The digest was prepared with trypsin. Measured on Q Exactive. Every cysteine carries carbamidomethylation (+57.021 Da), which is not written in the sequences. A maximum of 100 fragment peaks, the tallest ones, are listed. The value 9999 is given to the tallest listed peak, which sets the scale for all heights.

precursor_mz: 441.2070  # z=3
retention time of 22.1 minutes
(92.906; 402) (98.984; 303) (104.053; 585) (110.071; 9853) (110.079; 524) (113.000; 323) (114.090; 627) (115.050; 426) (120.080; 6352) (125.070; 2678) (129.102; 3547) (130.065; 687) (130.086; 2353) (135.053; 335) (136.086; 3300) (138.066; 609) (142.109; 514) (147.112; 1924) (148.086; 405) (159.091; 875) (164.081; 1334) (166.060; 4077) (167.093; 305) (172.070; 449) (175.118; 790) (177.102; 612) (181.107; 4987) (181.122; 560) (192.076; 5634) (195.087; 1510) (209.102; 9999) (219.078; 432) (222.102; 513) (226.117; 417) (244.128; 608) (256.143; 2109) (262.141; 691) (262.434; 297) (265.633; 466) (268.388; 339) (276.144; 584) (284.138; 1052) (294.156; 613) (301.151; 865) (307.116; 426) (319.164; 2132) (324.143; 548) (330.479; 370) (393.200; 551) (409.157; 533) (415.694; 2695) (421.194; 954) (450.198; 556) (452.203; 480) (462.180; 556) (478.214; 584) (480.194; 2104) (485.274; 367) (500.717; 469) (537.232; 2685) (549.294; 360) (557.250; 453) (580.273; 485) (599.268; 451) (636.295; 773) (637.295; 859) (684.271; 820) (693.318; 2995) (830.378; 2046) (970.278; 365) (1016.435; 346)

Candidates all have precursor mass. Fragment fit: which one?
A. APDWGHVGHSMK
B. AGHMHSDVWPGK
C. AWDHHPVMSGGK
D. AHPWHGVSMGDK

Choice D, AHPWHGVSMGDK. The number of matched b and y ions is 1 for A, 1 for B, 2 for C and 12 for D.

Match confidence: very strong
Peak assignments: 209.102 is b2, 110.071 is imm(H), 181.107 is a2, 129.102 is y1-H2O, 693.318 is y7, 415.694 is y8++, 537.232 is y5, 130.086 is y1-NH3, 319.164 is y3, 256.143 is internal PW-CO, 830.378 is y8, 147.112 is y1, 195.087 is internal HG, 284.138 is internal PW, 421.194 is internal HPW, 159.091 is imm(W), 301.151 is y3-H2O, 636.295 is y6, 262.141 is y2, 294.156 is internal HGV, 244.128 is y2-H2O, 104.053 is imm(M), 478.214 is internal PWHG, 450.198 is y4, 393.200 is b7++, 324.143 is internal WH, 557.250 is y10++, 219.078 is internal SM, 167.093 is internal HG-CO